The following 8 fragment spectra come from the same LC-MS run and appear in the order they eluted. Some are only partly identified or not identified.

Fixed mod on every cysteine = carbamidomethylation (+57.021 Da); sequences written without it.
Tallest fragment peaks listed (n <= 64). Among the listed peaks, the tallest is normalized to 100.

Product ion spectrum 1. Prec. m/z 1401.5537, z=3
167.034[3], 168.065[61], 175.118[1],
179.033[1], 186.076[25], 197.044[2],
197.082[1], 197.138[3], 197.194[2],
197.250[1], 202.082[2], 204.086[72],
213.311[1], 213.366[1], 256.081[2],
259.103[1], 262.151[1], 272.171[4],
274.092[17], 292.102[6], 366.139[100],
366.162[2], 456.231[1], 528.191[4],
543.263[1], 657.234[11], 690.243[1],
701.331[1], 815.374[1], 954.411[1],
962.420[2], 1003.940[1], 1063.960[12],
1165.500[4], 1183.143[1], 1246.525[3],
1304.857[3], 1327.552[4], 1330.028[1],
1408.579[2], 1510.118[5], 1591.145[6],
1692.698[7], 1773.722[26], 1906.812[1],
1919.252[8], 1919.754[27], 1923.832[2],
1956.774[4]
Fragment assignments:
175.118 y1
262.151 y2
456.231 y4
543.263 y5
701.331 y7
815.374 y8
202.082 b2
259.103 b3
168.065 HexNAc-2H2O oxonium
186.076 HexNAc-H2O oxonium
204.086 HexNAc oxonium
274.092 NeuAc-H2O oxonium
292.102 NeuAc oxonium
366.139 HexHexNAc oxonium
528.191 Hex2HexNAc oxonium
657.234 HexHexNAcNeuAc oxonium
962.420 Y0++
1063.960 Y1++
1165.500 Y2++
1246.525 Y3++
1327.552 Y4++
1408.579 Y5++
1923.832 Y0
Proposed peptide: NSGLYTCQAN[Glycan:HexNAc5Hex6NeuAc1]NSASGHSR, probability 90%
Mods: an N-glycan of composition HexNAc5Hex6NeuAc1 on N10
Order not fixed by the main ion series: N1-S2, L4-N10, S12-A13, G15-H16

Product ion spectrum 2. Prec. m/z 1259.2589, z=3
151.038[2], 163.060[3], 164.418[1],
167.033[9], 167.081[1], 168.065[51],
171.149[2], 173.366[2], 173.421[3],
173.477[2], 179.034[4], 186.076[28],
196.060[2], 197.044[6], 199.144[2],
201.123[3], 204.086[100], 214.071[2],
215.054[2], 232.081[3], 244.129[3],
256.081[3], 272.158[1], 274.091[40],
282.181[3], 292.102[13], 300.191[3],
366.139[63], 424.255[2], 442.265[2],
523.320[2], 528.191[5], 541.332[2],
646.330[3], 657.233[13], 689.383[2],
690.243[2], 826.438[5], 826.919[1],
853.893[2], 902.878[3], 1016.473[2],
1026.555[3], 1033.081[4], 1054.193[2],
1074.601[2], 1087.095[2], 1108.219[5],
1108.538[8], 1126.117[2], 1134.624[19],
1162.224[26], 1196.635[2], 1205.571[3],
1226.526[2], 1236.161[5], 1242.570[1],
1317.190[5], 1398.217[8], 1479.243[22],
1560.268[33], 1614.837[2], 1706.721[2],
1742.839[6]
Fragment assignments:
689.383 y6
826.438 y7
1026.555 y9
199.144 b2
300.191 b3
541.332 b6
282.181 b3-H2O
523.320 b6-H2O
171.149 a2
168.065 HexNAc-2H2O oxonium
186.076 HexNAc-H2O oxonium
204.086 HexNAc oxonium
274.091 NeuAc-H2O oxonium
292.102 NeuAc oxonium
366.139 HexHexNAc oxonium
528.191 Hex2HexNAc oxonium
657.233 HexHexNAcNeuAc oxonium
1033.081 Y0++
1134.624 Y1++
1236.161 Y2++
1317.190 Y3++
1398.217 Y4++
1479.243 Y5++
201.123 int(VT)
244.129 int(KD)
272.158 int(TVA)
Proposed peptide: VVTVAALGTN[Glycan:HexNAc3Hex5NeuAc1]ISIHKDEIGK, probability 90%
Mods: an N-glycan of composition HexNAc3Hex5NeuAc1 on N10
Order not fixed by the main ion series: V4-A6, L7-I11, S12-I13, K15-K20

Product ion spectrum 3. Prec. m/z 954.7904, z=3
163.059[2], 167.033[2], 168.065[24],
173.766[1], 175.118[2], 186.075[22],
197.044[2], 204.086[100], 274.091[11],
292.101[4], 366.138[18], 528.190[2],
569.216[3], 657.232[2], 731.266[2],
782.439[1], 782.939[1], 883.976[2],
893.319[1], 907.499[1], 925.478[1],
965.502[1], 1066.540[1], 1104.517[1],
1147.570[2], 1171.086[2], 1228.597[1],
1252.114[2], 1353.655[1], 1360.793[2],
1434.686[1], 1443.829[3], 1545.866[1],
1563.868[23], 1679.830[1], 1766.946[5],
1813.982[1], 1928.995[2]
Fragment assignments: no ion series assigned
Proposed peptide: unidentified

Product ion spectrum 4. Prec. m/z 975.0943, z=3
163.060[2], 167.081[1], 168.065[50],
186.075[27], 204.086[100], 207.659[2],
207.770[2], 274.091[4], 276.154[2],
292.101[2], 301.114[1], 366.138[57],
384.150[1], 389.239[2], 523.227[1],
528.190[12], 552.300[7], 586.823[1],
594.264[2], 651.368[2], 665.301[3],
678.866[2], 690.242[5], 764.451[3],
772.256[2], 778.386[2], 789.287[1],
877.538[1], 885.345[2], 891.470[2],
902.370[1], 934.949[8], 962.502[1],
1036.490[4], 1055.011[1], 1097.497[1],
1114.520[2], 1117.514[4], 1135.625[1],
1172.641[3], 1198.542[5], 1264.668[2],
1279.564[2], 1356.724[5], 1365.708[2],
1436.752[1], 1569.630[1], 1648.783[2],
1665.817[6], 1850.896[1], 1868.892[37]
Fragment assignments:
276.154 y2
389.239 y3
552.300 y4
651.368 y5
764.451 y6
877.538 y7
1135.625 y9
1264.668 y10
1365.708 y11
1436.752 y12
301.114 b3
789.287 b7
902.370 b8
1114.520 b10
384.150 b4-H2O
772.256 b7-NH3
885.345 b8-NH3
1097.497 b10-NH3
168.065 HexNAc-2H2O oxonium
186.075 HexNAc-H2O oxonium
204.086 HexNAc oxonium
366.138 HexHexNAc oxonium
528.190 Hex2HexNAc oxonium
934.949 Y1++
1036.490 Y2++
1117.514 Y3++
1198.542 Y4++
1279.564 Y5++
1665.817 Y0
1868.892 Y1
Proposed peptide: DNATEEEILVYLEK, glycosylated (about 1257 Da of glycan, composition uncertain), probability 90%

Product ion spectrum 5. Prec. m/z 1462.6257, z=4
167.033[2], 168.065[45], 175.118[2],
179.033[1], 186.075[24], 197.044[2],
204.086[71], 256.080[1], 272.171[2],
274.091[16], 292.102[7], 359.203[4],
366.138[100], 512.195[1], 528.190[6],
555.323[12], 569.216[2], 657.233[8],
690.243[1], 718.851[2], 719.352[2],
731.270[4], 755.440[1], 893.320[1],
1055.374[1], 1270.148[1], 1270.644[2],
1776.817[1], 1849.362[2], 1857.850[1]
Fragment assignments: no ion series assigned
Proposed peptide: not identified

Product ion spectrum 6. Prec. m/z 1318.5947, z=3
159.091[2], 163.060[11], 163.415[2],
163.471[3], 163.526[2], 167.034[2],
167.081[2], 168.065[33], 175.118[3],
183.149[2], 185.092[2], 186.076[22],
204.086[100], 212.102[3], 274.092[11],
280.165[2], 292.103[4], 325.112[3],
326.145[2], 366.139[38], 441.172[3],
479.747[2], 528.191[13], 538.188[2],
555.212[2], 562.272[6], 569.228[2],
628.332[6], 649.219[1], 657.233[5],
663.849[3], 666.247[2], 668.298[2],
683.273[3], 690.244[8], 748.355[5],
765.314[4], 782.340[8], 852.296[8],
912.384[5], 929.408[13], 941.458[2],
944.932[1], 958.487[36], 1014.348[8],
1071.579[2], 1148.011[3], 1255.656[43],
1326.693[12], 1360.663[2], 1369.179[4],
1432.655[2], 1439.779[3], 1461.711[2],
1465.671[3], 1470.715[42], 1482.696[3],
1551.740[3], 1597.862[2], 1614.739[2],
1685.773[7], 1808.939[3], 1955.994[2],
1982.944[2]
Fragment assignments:
175.118 y1
562.272 y5
748.355 y6
958.487 y8
479.747 y8++
1071.579 y9
1255.656 y11
628.332 y11++
1326.693 y12
663.849 y12++
1439.779 y13
1808.939 y17
1955.994 y18
212.102 b2
326.145 b3
555.212 b5
683.273 b6
782.340 b7
929.408 b8
1482.696 b14
941.458 y8-NH3
538.188 b5-NH3
666.247 b6-NH3
765.314 b7-NH3
912.384 b8-NH3
1465.671 b14-NH3
168.065 HexNAc-2H2O oxonium
186.076 HexNAc-H2O oxonium
204.086 HexNAc oxonium
366.139 HexHexNAc oxonium
528.191 Hex2HexNAc oxonium
1369.179 Y0++
1470.715 Y1++
167.081 int(PS-H2O)
185.092 int(PS)
441.172 int(PNND)
569.228 int(PNNDQ)
668.298 int(PNNDQV)
159.091 W immonium
Proposed peptide: NPNNDQVFPNGTLAPSIPIWGGSWR plus an N-glycan near 1216 Da; its composition is open, probability 90%

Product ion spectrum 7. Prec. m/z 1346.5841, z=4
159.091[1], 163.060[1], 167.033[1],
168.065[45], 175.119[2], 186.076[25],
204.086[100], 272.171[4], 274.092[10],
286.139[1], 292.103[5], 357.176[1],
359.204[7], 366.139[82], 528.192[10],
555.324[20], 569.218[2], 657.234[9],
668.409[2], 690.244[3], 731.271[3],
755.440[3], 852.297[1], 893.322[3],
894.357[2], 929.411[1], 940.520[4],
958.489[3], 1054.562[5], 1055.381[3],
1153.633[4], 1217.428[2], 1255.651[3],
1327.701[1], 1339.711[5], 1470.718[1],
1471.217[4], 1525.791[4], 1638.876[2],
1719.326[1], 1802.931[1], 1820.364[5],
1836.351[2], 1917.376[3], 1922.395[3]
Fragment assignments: no ion series assigned
Proposed peptide: no reliable match

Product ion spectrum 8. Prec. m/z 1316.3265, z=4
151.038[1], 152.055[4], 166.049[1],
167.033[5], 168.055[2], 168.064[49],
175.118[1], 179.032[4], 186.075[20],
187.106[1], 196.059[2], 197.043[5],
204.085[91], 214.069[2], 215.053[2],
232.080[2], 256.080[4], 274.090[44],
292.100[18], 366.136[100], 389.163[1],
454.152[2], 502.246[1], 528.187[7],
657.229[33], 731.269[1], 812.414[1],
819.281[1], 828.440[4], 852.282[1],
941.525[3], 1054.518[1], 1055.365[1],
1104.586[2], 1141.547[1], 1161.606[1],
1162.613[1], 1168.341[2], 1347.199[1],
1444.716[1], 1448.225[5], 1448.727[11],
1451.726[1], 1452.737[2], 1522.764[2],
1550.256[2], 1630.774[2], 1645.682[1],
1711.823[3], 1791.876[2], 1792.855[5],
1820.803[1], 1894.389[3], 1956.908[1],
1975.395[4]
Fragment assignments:
175.118 y1
389.163 b4
502.246 b5
828.440 b8
941.525 b9
1104.586 b10
1161.606 b11
1444.716 b14
168.064 HexNAc-2H2O oxonium
186.075 HexNAc-H2O oxonium
204.085 HexNAc oxonium
274.090 NeuAc-H2O oxonium
292.100 NeuAc oxonium
366.136 HexHexNAc oxonium
528.187 Hex2HexNAc oxonium
657.229 HexHexNAcNeuAc oxonium
1141.547 Y4+++
1448.225 Y1++
1630.774 Y3++
1711.823 Y4++
187.106 int(SV)
1162.613 b11 M+1
1448.727 Y1++ M+1
Proposed peptide: SDSVILNVLYGPDAPTISPLN[Glycan:HexNAc5Hex6NeuAc2]TSYR, probability 90%
Mods: an N-glycan of composition HexNAc5Hex6NeuAc2 on N21
Order not fixed by the main ion series: S1-V4, L6-V8, P12-A14, P15-Y24

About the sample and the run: Peptides were produced with trypsin as the protease. Fragment ions were generated by HCD.